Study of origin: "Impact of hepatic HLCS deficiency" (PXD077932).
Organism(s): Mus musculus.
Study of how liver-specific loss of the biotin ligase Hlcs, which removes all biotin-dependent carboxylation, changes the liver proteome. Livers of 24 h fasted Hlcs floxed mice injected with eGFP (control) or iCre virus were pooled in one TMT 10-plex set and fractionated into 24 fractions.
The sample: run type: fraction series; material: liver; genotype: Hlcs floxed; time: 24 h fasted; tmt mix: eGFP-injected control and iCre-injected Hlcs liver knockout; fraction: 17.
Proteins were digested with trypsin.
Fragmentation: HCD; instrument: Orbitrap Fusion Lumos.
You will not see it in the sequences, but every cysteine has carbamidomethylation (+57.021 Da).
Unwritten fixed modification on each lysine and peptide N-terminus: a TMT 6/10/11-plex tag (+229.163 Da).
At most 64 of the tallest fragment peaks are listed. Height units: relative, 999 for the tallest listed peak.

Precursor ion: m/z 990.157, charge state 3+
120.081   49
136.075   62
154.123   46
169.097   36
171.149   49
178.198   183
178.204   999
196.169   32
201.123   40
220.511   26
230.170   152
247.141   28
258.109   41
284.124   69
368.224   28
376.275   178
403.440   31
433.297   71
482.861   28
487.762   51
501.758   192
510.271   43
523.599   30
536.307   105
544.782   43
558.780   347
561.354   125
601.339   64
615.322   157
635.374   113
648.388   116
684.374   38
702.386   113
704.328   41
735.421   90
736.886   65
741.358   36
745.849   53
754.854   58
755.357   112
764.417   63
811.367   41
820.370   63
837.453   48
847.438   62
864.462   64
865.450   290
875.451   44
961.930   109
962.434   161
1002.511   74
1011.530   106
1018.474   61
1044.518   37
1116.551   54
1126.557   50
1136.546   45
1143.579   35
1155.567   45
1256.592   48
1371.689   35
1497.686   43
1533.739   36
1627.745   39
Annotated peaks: y1 +K = 376.28; y2 +G = 433.30; y4 +GA = 561.35; y5 +S = 648.39; y6 +S = 735.42; y7 +E = 864.46; y8 +F = 1011.53; y9 +D = 1126.56; b3 +EIE = 601.34; b4 +T = 702.39; b5 +Y = 865.45; b6 +H = 1002.51; b6^2+ = 501.76; b7 +N = 1116.55; b7^2+ = 558.78; b8^2+ +L = 615.32; b4-H2O = 684.37; b5-H2O = 847.44; a5 = 837.45; QE internal = 258.11; imm(F) = 120.08; imm(Y) = 136.08; cleaved tag = 230.17
Ranked matches:
- EIETYHNLLEGGQEDFESSGAGK (prob. 99%)
Elemental formula: C123[13C]8H200N30[15N]2O46
Theoretical neutral mass: 2967.4504 Da
Explained intensity: 44%
Bond coverage: 14 of 22
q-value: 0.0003
Source protein: Keratin, type I cytoskeletal 9 (KRT9, P35527)
Taxon: Homo sapiens
Observed mass: 2967.449 Da